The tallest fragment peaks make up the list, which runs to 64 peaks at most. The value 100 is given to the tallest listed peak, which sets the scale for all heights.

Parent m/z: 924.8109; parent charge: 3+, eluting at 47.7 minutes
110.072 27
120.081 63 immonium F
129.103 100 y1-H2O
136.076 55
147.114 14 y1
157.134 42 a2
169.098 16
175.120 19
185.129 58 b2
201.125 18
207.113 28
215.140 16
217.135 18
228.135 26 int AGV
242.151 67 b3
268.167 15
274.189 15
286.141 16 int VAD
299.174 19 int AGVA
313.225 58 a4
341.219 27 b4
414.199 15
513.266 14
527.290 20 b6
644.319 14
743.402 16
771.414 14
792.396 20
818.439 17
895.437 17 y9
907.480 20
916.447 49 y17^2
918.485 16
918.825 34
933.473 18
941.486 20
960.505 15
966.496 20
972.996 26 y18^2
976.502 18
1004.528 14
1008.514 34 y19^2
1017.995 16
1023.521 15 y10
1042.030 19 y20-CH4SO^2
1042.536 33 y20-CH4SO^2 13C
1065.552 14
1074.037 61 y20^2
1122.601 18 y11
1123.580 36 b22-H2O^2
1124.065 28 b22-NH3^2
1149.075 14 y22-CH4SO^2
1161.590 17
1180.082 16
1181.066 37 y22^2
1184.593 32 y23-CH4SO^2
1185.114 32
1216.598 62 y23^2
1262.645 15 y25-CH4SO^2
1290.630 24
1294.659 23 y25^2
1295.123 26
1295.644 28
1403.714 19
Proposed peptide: IAGVADVMALGMDMFKVKSAVEGASM(+15.99)K
Reliability: 90%
Chemical formula: C119H202N30O37S4
Theoretical neutral mass: 2771.3730 Da
Error: +13.6 ppm
From protein: inorganic diphosphatase (ppaC, Q72BJ9)
Location: 169-195
Neutral mass: 2771.411 Da
Further peaks fit a co-eluting peptide: IAYVLEEVDAEMQVLK, charge 2, m/z 925.49; its peaks: 818.44 b7; 933.47 y8; 1161.59 y10; 1290.63 y11; 1403.71 y12

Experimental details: Organisms in this study: Nitratidesulfovibrio vulgaris str. Hildenborough and Methanococcus maripaludis S2. Proteolysis: trypsin. Which instrument and fragmentation? Orbitrap Exploris 480 and HCD.